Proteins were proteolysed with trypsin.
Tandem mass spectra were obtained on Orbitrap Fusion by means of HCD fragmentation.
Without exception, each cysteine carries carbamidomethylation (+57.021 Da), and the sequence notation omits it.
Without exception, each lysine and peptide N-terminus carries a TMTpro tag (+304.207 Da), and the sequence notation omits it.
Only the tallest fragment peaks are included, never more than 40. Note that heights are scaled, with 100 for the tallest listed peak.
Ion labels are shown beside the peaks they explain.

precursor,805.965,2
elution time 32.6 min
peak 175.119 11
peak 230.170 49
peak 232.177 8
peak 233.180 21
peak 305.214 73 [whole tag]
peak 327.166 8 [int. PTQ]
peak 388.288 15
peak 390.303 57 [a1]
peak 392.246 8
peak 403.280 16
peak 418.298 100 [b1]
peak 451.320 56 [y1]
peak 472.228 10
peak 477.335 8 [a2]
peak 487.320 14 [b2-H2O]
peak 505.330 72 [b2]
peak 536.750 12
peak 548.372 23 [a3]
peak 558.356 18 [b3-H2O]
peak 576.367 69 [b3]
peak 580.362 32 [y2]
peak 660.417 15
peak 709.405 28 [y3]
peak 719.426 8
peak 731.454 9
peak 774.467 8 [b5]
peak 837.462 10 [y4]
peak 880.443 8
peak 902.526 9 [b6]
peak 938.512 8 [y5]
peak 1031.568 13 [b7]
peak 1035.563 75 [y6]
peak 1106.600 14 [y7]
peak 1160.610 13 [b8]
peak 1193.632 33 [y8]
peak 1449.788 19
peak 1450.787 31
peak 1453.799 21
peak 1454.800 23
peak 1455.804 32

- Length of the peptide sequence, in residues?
  9 amino acid residues.

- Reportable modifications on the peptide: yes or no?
  Negative.

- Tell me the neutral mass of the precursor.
  A neutral mass of 1609.915 Da follows from (m/z − 1.00728) × 2.

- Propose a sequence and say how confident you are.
  ISAPTQEEK, probability 99%

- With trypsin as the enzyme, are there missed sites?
  None were missed.

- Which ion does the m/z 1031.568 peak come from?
  m/z 1031.568 is identified as b7, representing the first 7 residues (ISAPTQE), charge 1+.